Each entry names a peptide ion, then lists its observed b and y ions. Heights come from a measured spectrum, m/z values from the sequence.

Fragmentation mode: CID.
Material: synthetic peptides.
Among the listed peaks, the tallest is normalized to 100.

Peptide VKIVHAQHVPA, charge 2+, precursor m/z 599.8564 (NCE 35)
187.108 = 23 (y2)
228.171 = 1 (b2)
286.176 = 2 (y3)
341.255 = 3 (b3)
388.742 = 6 (b7^2+)
423.235 = 1 (y4)
440.323 = 4 (b4)
457.272 = 4 (b8^2+)
486.275 = 7 (y9^2+)
506.806 = 68 (b9^2+)
550.322 = 4 (y10^2+)
551.294 = 5 (y5)
555.333 = 33 (b10^2+)
577.382 = 13 (b5)
622.331 = 2 (y6)
648.419 = 4 (b6)
759.390 = 6 (y7)
776.478 = 2 (b7)
858.458 = 4 (y8)
913.537 = 6 (b8)
971.542 = 4 (y9)
1012.605 = 100 (b9)

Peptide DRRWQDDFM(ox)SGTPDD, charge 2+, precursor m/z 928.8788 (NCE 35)
346.124 = 7 (y3)
428.236 = 2 (b3)
447.172 = 3 (y4)
486.718 = 8 (b7^2+)
504.194 = 2 (y5)
591.226 = 6 (y6)
705.796 = 4 (b11^2+)
738.261 = 3 (y7)
742.374 = 10 (b5)
756.320 = 7 (b12^2+)
793.315 = 3 (y13^2+)
804.847 = 21 (b13^2+)
857.401 = 39 (b6)
862.360 = 100 (b14^2+)
871.365 = 84 (y14^2+)
885.329 = 29 (y8)
972.428 = 33 (b7)
1000.356 = 4 (y9)
1119.497 = 1 (b8)
1585.622 = 2 (y13)

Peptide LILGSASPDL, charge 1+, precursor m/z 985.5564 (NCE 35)
344.182 = 20 (y3)
397.281 = 13 (b4)
431.214 = 19 (y4)
484.313 = 18 (b5)
502.251 = 5 (y5)
555.350 = 26 (b6)
589.283 = 11 (y6)
642.382 = 100 (b7)
646.304 = 39 (y7)
739.435 = 8 (b8)
759.388 = 86 (y8)
854.462 = 60 (b9)
872.472 = 28 (y9)

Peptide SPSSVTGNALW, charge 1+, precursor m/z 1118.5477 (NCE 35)
458.225 = 4 (b5)
559.272 = 7 (b6)
560.283 = 2 (y5)
616.294 = 4 (b7)
661.330 = 22 (y6)
730.337 = 19 (b8)
760.399 = 6 (y7)
801.374 = 43 (b9)
847.431 = 6 (y8)
914.458 = 100 (b10)
934.463 = 7 (y9)
1031.516 = 3 (y10)

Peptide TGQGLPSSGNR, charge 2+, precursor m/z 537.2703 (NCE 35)
287.135 = 4 (b3)
344.156 = 2 (b4)
346.183 = 2 (y3)
394.206 = 1 (y8^2+)
433.215 = 2 (y4)
457.241 = 30 (b5)
458.236 = 12 (y9^2+)
486.746 = 1 (y10^2+)
520.247 = 3 (y5)
617.300 = 100 (y6)
730.384 = 4 (y7)
787.406 = 13 (y8)

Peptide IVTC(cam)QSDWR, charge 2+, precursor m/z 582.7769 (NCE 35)
175.119 = 1 (y1)
213.160 = 15 (b2)
314.207 = 5 (b3)
361.198 = 54 (y2)
426.177 = 3 (y6^2+)
474.238 = 3 (b4)
476.701 = 100 (y7^2+)
526.235 = 6 (y8^2+)
563.257 = 15 (y4)
602.297 = 4 (b5)
689.329 = 2 (b6)
691.316 = 20 (y5)
804.356 = 29 (b7)
851.346 = 19 (y6)
952.394 = 97 (y7)
990.435 = 4 (b8)
1051.463 = 3 (y8)

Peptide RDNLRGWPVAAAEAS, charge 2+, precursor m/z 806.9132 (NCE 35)
272.135 = 8 (b2)
386.178 = 1 (b3)
449.736 = 2 (b7^2+)
498.262 = 2 (b8^2+)
499.262 = 2 (b4)
547.796 = 5 (b9^2+)
583.315 = 7 (b10^2+)
614.328 = 3 (y12^2+)
618.833 = 12 (b11^2+)
654.352 = 14 (b12^2+)
655.363 = 9 (b5)
712.385 = 2 (b6)
715.362 = 6 (y8)
718.873 = 100 (b13^2+)
754.392 = 23 (b14^2+)
898.464 = 5 (b7)
901.441 = 2 (y9)
1114.564 = 2 (y11)
1165.623 = 2 (b10)
1227.648 = 2 (y12)
1341.691 = 17 (y13)
1456.718 = 3 (y14)

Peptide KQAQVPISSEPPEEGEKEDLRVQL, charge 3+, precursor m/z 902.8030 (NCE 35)
328.198 = 2 (b3)
500.793 = 3 (y8^2+)
515.330 = 5 (y4)
555.325 = 14 (b5)
593.825 = 4 (y10^2+)
628.414 = 34 (y5)
658.346 = 3 (y11^2+)
722.868 = 1 (y12^2+)
743.441 = 4 (y6)
765.462 = 5 (b7)
771.394 = 4 (y13^2+)
819.920 = 80 (y14^2+)
852.494 = 3 (b8)
872.484 = 6 (y7)
884.442 = 3 (y15^2+)
927.958 = 4 (y16^2+)
971.474 = 9 (y17^2+)
982.484 = 3 (b18^2+)
1000.579 = 3 (y8)
1039.997 = 33 (b19^2+)
1068.568 = 26 (b10)
1076.542 = 100 (y19^2+)
1096.540 = 2 (b20^2+)
1126.076 = 12 (y20^2+)
1186.643 = 4 (y10)
1190.106 = 3 (y21^2+)
1224.124 = 3 (b22^2+)
1225.624 = 20 (y22^2+)
1289.653 = 5 (y23^2+)
1315.685 = 2 (y11)
1391.717 = 4 (b13)
1520.759 = 1 (b14)
1541.781 = 2 (y13)
1638.833 = 7 (y14)

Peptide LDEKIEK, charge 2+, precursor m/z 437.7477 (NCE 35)
147.113 = 13 (y1)
229.118 = 57 (b2)
276.155 = 11 (y2)
323.692 = 59 (y5^2+)
358.161 = 11 (b3)
381.206 = 30 (y6^2+)
389.239 = 17 (y3)
486.256 = 7 (b4)
517.334 = 17 (y4)
599.340 = 22 (b5)
646.377 = 100 (y5)
728.383 = 26 (b6)
761.404 = 46 (y6)

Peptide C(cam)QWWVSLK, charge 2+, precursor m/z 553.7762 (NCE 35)
260.197 = 5 (y2)
289.096 = 32 (b2)
347.229 = 40 (y3)
409.732 = 3 (y6^2+)
446.297 = 26 (y4)
473.761 = 2 (y7^2+)
475.176 = 21 (b3)
632.377 = 44 (y5)
661.255 = 8 (b4)
760.324 = 13 (b5)
818.456 = 100 (y6)
847.356 = 3 (b6)
946.515 = 3 (y7)
960.440 = 4 (b7)